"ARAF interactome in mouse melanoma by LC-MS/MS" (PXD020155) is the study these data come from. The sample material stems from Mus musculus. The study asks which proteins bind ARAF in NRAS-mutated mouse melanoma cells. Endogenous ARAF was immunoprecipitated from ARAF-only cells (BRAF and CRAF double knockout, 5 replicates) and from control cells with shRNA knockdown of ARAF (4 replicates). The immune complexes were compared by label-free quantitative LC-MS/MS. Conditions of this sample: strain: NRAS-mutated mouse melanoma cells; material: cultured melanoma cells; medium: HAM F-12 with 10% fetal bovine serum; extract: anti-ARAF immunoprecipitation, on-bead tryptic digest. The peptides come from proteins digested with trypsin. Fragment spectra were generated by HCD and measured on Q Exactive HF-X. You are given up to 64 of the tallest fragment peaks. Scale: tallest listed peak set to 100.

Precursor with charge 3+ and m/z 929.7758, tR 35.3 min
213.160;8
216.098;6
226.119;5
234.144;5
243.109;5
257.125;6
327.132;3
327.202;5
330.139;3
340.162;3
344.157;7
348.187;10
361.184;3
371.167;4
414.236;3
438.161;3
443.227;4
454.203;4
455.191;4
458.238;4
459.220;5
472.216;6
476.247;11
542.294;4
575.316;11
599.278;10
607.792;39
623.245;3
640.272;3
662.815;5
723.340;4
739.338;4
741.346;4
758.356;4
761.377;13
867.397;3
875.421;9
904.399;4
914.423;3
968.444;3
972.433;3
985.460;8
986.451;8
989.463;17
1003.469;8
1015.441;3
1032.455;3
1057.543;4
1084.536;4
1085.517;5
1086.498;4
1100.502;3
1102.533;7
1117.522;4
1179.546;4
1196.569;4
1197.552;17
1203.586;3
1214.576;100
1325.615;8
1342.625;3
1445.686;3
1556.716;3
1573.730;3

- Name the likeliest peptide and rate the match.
  VLNSQSESSAVTNQQPQNNGEVQNSK [confident]

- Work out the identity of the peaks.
  b2 = 213.160 | int(SQ) = 216.098 | int(QP) = 226.119 | y2 = 234.144 | int(NQ) = 243.109 | int(QQ) = 257.125 | b3 = 327.202 | int(NSQ) = 330.139 | int(PQN) = 340.162 | int(TNQ) = 344.157 | y3 = 348.187 | int(NQQ) = 371.167 | b4 = 414.236 | int(LNSQ) = 443.227 | int(PQNN) = 454.203 | y4-H2O = 458.238 | y4-NH3 = 459.220 | int(TNQQ) = 472.216 | y4 = 476.247 | b5 = 542.294 | y5 = 575.316 | y11-NH3(2+) = 599.278 | y11(2+) = 607.792 | int(PQNNGE) = 640.272 | y12-H2O(2+) = 662.815 | b7-NH3 = 741.346 | y7 = 761.377 | y8 = 875.421 | b9-H2O = 914.423 | y9-NH3 = 972.433 | b10-H2O = 985.460 | b10-NH3 = 986.451 | y9 = 989.463 | b10 = 1003.469 | b11-H2O = 1084.536 | b11-NH3 = 1085.517 | y10-NH3 = 1100.502 | b11 = 1102.533 | y10 = 1117.522 | y11-H2O = 1196.569 | y11-NH3 = 1197.552 | b12 = 1203.586 | y11 = 1214.576 | y12-NH3 = 1325.615 | y12 = 1342.625 | b14 = 1445.686 | b15-NH3 = 1556.716

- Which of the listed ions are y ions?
  y2, y3, y4, y5, y7, y8, y9, y10, y11 and y12.